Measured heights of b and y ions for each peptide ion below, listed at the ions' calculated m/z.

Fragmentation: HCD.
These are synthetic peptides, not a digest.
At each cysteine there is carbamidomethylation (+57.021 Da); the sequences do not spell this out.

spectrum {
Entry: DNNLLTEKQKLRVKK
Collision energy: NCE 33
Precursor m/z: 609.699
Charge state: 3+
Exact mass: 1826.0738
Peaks
[147.113, 13] <y1+>
[230.077, 74] <b2+>
[275.208, 6] <y2+>
[322.234, 1] <y5++>
[344.120, 44] <b3+>
[374.276, 4] <y3+>
[386.282, 1] <y6++>
[450.311, 3] <y7++>
[457.204, 14] <b4+>
[514.359, 15] <y8++>
[530.377, 8] <y4+>
[570.288, 1] <b5+>
[578.880, 11] <y9++>
[629.404, 65] <y10++>
[643.461, 12] <y5+>
[685.946, 100] <y11++>
[742.488, 40] <y12++>
[771.556, 11] <y6+>
[776.944, 1] <b13++>
[799.509, 36] <y13++>
[840.991, 7] <b14++>
[856.531, 1] <y14++>
[899.615, 13] <y7+>
[1027.710, 4] <y8+>
[1156.752, 3] <y9+>
[1257.800, 3] <y10+>
[1370.884, 1] <y11+>
}

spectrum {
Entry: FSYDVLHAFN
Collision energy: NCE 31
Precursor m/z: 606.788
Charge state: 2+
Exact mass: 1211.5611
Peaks
[133.061, 70] <y1+>
[235.108, 100] <b2+>
[280.129, 15] <y2+>
[351.166, 4] <y3+>
[398.171, 2] <b3+>
[431.708, 10] <b7++>
[467.227, 7] <b8++>
[488.225, 66] <y4+>
[489.738, 12] <y8++>
[513.198, 19] <b4+>
[533.254, 1] <y9++>
[601.309, 41] <y5+>
[612.266, 4] <b5+>
[700.378, 36] <y6+>
[725.350, 3] <b6+>
[815.405, 54] <y7+>
[862.409, 6] <b7+>
[933.446, 28] <b8+>
[978.468, 65] <y8+>
[1065.500, 45] <y9+>
[1080.515, 10] <b9+>
}

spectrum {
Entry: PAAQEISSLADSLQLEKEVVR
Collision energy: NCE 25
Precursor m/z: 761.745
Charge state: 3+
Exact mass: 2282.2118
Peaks
[169.097, 56] <b2+>
[175.119, 21] <y1+>
[240.134, 42] <b3+>
[368.193, 30] <b4+>
[497.235, 38] <b5+>
[500.793, 7] <y8++>
[600.851, 20] <y10++>
[610.320, 43] <b6+>
[630.393, 11] <y5+>
[693.883, 22] <y12++>
[750.425, 30] <y13++>
[759.436, 15] <y6+>
[793.941, 22] <y14++>
[837.457, 100] <y15++>
[872.520, 11] <y7+>
[891.468, 14] <b17++>
[893.999, 72] <y16++>
[958.520, 55] <y17++>
[1022.550, 41] <y18++>
[1058.068, 78] <y19++>
[1093.587, 28] <y20++>
}